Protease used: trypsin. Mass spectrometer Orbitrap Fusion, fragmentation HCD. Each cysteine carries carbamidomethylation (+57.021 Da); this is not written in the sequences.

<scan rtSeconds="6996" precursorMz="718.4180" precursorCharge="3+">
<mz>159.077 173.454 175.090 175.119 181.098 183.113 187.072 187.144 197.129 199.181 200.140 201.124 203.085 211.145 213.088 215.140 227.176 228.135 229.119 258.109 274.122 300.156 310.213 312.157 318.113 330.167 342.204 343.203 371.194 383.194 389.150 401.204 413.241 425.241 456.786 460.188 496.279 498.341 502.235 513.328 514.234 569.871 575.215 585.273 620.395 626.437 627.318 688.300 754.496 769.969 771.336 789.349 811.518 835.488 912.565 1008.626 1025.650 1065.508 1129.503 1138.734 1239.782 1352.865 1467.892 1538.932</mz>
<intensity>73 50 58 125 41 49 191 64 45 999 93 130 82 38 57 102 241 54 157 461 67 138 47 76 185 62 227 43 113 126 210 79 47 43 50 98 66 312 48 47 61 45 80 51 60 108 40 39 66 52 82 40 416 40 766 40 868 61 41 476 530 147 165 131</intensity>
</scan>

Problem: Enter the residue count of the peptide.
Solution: It has 20 residues.

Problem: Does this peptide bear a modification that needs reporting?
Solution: Nope.

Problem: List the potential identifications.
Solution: {"LIDAAMADLTIITGQKPLLR": "99%"}

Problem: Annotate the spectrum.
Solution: 199.181 -> a2, 1025.650 -> y9, 912.565 -> y8, 1239.782 -> y11, 1138.734 -> y10, 258.109 -> int(DAA), 811.518 -> y7, 498.341 -> y4, 227.176 -> b2, 342.204 -> b3, 389.150 -> int(DAAM), 187.072 -> int(DA), 318.113 -> int(MAD), 1467.892 -> y13, 229.119 -> int(ID), 1352.865 -> y12, 300.156 -> int(IDA), 1538.932 -> y14, 201.124 -> int(ID-CO), 175.119 -> y1, 371.194 -> int(IDAA), 626.437 -> y5, 215.140 -> int(LT), 203.085 -> int(AM), 401.204 -> int(ADLT), 312.157 -> int(DLT-H2O), 159.077 -> int(TG), 274.122 -> int(AAM), 754.496 -> y6, 187.144 -> int(LT-CO), 330.167 -> int(DLT), 620.395 -> y11²⁺, 175.090 -> int(AM-CO), 769.969 -> y14²⁺, 456.786 -> y8²⁺, 513.328 -> y9²⁺, 413.241 -> b4, 569.871 -> y10²⁺, 197.129 -> int(LT-H2O), 1008.626 -> y9-NH3, 835.488 -> y15²⁺, 211.145 -> int(PL)

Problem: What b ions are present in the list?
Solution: b2, b3 and b4.

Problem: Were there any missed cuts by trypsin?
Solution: It has none.

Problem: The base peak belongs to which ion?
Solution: m/z 199.181 is labelled a2, which refers to the first 2 residues (LI), charge 1+, minus CO.